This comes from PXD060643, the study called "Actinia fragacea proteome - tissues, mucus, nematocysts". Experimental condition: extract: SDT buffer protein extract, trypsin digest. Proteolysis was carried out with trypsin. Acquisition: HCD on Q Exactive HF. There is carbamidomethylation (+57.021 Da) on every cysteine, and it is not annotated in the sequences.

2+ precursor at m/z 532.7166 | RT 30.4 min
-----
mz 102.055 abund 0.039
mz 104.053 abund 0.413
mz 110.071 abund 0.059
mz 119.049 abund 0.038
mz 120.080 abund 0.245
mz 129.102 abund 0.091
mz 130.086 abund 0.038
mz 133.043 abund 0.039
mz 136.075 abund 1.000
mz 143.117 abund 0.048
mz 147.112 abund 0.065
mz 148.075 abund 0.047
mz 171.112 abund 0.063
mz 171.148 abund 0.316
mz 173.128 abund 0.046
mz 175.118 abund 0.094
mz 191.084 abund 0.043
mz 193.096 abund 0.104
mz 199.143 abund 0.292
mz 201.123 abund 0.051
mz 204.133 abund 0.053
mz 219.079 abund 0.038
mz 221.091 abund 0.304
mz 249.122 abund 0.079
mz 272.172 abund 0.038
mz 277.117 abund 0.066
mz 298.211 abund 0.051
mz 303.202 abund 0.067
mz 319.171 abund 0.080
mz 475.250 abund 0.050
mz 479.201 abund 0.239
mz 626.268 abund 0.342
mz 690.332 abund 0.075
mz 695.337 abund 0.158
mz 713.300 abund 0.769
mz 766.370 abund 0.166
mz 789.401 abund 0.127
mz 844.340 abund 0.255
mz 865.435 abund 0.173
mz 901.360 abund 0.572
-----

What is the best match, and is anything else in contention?
#1 YGMSFCSGR | 0.99

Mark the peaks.
y1 at 175.118; y3 at 319.171; y4 at 479.201; y5 at 626.268; y6 at 713.300; y7 at 844.340; y8 at 901.360; b2 at 221.091; a2 at 193.096; int. MS-CO at 191.084; int. MS at 219.079; Imm-M at 104.053; Imm-F at 120.080; Imm-C(cam) at 133.043; Imm-Y at 136.075

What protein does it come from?
Trefoil factor 2-like isoform X2 (LOC116305735, A0A6P8IWX5, Actinia tenebrosa), residues 170 to 178 (shared; other genes: 1).

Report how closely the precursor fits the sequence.
A theoretical m/z of 532.7180 puts the error at -2.7 ppm.

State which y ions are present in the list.
y1, y3, y4, y5, y6, y7 and y8.